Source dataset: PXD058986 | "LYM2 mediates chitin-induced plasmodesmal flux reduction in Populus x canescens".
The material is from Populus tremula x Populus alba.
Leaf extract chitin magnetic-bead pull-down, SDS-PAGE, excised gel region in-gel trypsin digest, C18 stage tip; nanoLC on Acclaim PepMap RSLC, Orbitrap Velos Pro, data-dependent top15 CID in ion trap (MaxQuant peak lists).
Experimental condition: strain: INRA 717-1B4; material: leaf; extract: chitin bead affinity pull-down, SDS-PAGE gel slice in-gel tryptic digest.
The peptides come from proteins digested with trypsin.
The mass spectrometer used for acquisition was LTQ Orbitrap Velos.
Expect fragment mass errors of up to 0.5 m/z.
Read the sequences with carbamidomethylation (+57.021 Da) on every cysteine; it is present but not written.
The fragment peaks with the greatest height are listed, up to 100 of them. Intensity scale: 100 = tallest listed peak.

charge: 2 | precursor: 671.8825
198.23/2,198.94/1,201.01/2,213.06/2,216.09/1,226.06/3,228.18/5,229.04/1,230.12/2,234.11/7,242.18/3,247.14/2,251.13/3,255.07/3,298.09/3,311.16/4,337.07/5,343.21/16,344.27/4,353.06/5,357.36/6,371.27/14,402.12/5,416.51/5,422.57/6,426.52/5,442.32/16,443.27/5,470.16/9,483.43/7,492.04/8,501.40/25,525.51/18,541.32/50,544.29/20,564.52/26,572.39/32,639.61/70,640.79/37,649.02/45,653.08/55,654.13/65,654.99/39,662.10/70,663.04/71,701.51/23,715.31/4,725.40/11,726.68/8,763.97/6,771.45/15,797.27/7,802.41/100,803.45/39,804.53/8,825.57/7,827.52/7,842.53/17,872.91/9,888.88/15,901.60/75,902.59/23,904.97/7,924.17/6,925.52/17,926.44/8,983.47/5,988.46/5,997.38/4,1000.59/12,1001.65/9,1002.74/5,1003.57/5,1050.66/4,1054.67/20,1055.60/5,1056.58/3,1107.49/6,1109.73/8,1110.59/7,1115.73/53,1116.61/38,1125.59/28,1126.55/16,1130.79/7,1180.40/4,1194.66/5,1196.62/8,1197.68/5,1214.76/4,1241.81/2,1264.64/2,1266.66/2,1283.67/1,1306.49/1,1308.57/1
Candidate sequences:
1. VKDVVTEAPAVSK (confidence 99%)
Modifications: none
Monoisotopic mass: 1341.7504 Da
Mass error: +0.0 ppm
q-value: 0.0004
Residues whose order the peaks leave open: V1-K2, P9-V11
Peak assignments: 228.18 (b2), 234.11 (y2), 343.21 (b3), 442.32 (b4), 443.27 (b4 isotope), 483.43 (y5-H2O), 492.04 (y10-H2O^2+), 501.40 (y5), 541.32 (b5), 572.39 (y6), 663.04 (prec-H2O^2+), 701.51 (y7), 771.45 (b7), 802.41 (y8), 803.45 (y8 isotope), 825.57 (b8-NH3), 842.53 (b8), 901.60 (y9), 902.59 (y9 isotope), 1000.59 (y10), 1001.65 (y10 isotope), 1109.73 (b11), 1110.59 (b11 isotope), 1115.73 (y11), 1116.61 (y11 isotope), 1196.62 (b12), 1197.68 (b12 isotope)